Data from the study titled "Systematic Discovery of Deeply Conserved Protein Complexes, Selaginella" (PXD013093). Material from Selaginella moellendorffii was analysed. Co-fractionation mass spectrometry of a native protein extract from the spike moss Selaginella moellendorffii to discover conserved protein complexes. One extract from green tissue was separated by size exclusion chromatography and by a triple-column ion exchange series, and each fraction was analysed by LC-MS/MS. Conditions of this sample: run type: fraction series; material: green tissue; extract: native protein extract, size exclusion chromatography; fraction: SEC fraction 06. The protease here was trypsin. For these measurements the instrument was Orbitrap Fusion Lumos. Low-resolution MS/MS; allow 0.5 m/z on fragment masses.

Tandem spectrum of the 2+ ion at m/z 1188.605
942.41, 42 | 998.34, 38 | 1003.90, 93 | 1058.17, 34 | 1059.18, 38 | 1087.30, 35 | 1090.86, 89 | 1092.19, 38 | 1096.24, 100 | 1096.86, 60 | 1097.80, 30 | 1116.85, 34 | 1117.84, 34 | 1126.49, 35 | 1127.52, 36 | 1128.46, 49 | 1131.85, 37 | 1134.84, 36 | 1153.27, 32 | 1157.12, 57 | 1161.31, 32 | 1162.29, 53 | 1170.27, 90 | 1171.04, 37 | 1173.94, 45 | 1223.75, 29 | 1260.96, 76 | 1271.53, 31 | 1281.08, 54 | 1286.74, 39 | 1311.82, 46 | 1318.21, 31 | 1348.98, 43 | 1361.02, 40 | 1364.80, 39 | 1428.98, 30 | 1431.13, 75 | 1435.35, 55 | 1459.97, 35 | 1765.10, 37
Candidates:
1) GQPNLESSESSGLSPLASFLLSR (90%)
Modified residues: none | Calculated monoisotopic mass: 2375.1969 Da | Matched intensity: 23% | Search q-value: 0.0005 | Organism: Selaginella moellendorffii | Stretches of unproven order: G1-Q2, P3-S11, G12-L13, P15-R23
Fragment matches:
- 1003.90: y9
- 1090.86: y10 +S
- 1260.96: y12 +GL
- 1096.24: y21++
- 1116.85: b11
- 1286.74: b13 +GL